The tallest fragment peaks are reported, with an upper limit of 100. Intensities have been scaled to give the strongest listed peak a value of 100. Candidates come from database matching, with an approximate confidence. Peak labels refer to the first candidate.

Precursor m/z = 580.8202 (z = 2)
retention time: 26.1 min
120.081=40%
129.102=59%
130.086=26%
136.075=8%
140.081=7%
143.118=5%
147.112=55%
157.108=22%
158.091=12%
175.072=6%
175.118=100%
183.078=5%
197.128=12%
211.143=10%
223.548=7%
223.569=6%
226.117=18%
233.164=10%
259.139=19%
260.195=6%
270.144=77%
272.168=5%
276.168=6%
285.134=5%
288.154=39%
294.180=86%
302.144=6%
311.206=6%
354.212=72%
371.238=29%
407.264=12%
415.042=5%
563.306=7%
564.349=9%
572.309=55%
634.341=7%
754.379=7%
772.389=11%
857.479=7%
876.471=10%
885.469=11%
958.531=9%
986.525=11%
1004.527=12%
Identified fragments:
175.118	y1 +R
276.168	y2 +T
876.471	y8
1004.527	y9 +Q
772.389	b7
885.469	b8 +L
986.525	b9 +T
157.108	y1-H2O
158.091	y1-NH3
259.139	y2-NH3
371.238	y3-H2O
754.379	b7-H2O
857.479	a8
958.531	a9
572.309	p-NH3++
270.144	int. SLS-H2O
288.154	int. SLS
Possible peptides:
#1 RQAESLSLTR (confidence 99%)
Mods: none; Chemical formula: C47H85N17O17; Bond coverage: 5 of 9; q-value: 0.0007; Protein: Pericentriolar material 1 protein (Pcm1, Q9R0L6); Protein positions: 366-375; Observed mass: 1159.626 Da

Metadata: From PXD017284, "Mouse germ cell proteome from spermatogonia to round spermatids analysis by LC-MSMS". The sample under study is from Mus musculus. Sample conditions: material: male germ cells; fraction: fraction 3. The peptides result from digestion with trypsin. Instrument and fragmentation method: Q Exactive HF, HCD.